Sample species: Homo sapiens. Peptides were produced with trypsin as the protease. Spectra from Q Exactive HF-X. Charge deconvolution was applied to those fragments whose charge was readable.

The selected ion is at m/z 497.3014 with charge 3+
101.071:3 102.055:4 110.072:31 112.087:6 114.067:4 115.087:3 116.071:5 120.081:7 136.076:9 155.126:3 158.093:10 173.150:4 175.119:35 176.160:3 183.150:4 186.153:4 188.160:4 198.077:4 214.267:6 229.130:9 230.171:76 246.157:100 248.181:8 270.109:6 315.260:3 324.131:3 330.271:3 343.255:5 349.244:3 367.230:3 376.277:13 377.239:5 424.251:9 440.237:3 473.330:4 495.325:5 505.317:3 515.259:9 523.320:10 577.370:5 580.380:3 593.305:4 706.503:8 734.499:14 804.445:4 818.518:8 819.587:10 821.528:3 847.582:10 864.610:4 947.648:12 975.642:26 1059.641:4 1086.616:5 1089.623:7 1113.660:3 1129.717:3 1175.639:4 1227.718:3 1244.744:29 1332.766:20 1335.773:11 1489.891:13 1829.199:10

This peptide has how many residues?
The peptide has 9 residues.

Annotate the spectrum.
175.119 [y(1)], 246.157 [y(2)], 515.259 [y(5)], 1113.660 [y(8)], 377.239 [b(1)], 734.499 [b(2)], 847.582 [b(3)], 975.642 [b(4)], 1129.717 [b(6)], 1244.744 [b(7)], 158.093 [y(1)-NH3], 229.130 [y(2)-NH3], 1227.718 [b(7)-NH3], 349.244 [a(1)], 706.503 [a(2)], 819.587 [a(3)], 947.648 [a(4)], 1489.891 [prec], 270.109 [internal-PGD], 101.071 [imm(Q)], 112.087 [imm(R-NH3)], 120.081 [imm(F)], 230.171 [cleaved tag]

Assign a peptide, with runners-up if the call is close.
(+229.16)-FK(+229.16)IQPGDAR (confidence 0.99)